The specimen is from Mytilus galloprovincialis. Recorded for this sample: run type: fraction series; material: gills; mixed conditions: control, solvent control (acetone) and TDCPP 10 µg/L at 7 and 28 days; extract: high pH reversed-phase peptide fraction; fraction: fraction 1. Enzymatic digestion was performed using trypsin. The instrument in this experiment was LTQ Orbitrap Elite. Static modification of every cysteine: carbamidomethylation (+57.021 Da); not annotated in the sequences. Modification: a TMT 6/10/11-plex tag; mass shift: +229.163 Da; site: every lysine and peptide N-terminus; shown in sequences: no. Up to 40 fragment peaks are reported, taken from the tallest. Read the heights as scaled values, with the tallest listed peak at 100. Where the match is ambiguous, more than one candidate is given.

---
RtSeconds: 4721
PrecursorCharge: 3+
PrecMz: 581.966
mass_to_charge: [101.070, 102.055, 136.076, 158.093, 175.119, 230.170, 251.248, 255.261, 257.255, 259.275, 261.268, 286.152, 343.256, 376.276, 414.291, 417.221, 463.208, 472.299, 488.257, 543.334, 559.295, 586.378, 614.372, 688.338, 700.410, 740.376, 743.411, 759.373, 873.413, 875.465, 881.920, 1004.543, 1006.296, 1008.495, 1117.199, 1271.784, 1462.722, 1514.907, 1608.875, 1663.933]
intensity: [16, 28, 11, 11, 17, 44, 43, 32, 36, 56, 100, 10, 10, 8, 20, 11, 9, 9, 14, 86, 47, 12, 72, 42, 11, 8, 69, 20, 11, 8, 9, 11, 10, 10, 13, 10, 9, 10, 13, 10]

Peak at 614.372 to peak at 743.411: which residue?
A gap of 129.039 fits glutamate (E), residue mass 129.043.

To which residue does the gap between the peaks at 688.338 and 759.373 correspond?
Taking the difference yields 71.035, in agreement with alanine (A), residue mass 71.037.

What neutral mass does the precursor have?
1742.876 Da, obtained as 3 × (m/z − 1.00728).

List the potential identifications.
1) LAEAEQNAEAANQR, probability 0.99

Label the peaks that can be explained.
ion	m/z
b3	543.33
b4	614.37
b5	743.41
y5	559.30
intact tag	230.17
y6	688.34
E immonium	102.06
b2	414.29
y7	759.37
y1	175.12
Q immonium	101.07
y4	488.26
a4	586.38
y8	873.41
y3	417.22
y1-NH3	158.09
b1	343.26
y2-NH3	286.15

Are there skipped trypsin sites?
None.

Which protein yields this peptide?
Myosin heavy chain 6/7 (MGAL_10B042719, A0A8B6H7X6), residues 2987 to 3000.

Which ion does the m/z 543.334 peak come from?
m/z 543.334 represents b3, namely the first 3 residues (LAE), charge 1+.